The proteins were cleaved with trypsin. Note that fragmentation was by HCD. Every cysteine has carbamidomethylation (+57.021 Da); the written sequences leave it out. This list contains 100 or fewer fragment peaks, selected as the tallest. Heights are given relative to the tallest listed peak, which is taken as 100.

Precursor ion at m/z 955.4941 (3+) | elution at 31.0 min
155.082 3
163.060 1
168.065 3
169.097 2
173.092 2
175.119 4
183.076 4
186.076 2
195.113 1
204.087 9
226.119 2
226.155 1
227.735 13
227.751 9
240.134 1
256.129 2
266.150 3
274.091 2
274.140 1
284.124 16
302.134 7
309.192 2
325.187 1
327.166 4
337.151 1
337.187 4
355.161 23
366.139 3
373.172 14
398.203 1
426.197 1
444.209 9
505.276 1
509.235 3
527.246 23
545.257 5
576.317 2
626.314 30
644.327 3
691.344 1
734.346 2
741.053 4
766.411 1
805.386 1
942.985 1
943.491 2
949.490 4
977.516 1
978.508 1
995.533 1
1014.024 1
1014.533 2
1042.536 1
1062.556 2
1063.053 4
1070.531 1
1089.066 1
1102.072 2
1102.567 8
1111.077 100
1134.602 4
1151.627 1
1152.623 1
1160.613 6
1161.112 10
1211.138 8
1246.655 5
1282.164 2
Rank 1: [Acetyl]-SATAATVPPAAPAGEGGPPAPPPNLTSNRR (confidence 90%)
PTMs: acetylation on the N-terminus
Error: +1.0 ppm
Explained intensity: 82%
Neutral mass: 2863.460 Da
Order not fixed by the main ion series: S1-T3, P12-A20, P21-R29
What each peak is: 155.082 [GP internal] | 169.097 [PA internal] | 173.092 [a2] | 175.119 [y1] | 183.076 [b2-18] | 195.113 [PP internal] | 226.119 [PAG internal] | 240.134 [PAA internal] | 266.150 [PPA internal] | 274.140 [a3] | 284.124 [b3-18] | 302.134 [b3] | 325.187 [PNL internal] | 337.187 [PPAA internal] | 355.161 [b4-18] | 373.172 [b4] | 426.197 [b5-18] | 444.209 [b5] | 505.276 [PPAAPA internal] | 527.246 [b6-18] | 545.257 [b6] | 576.317 [y10^2] | 626.314 [b7-18] | 644.327 [b7] | 942.985 [y19^2] | 943.491 [y19^2 isotope] | 949.490 [precursor-18^3] | 978.508 [y20^2] | 1014.024 [y21^2] | 1014.533 [y21^2 isotope] | 1062.556 [y22^2] | 1063.053 [y22^2 isotope] | 1102.072 [y23-18^2] | 1102.567 [y23-17^2] | 1111.077 [y23^2] | 1134.602 [y10-17] | 1151.627 [y10] | 1152.623 [y10 isotope] | 1160.613 [y24^2] | 1161.112 [y24^2 isotope] | 1211.138 [y25^2] | 1246.655 [y26^2] | 1282.164 [y27^2]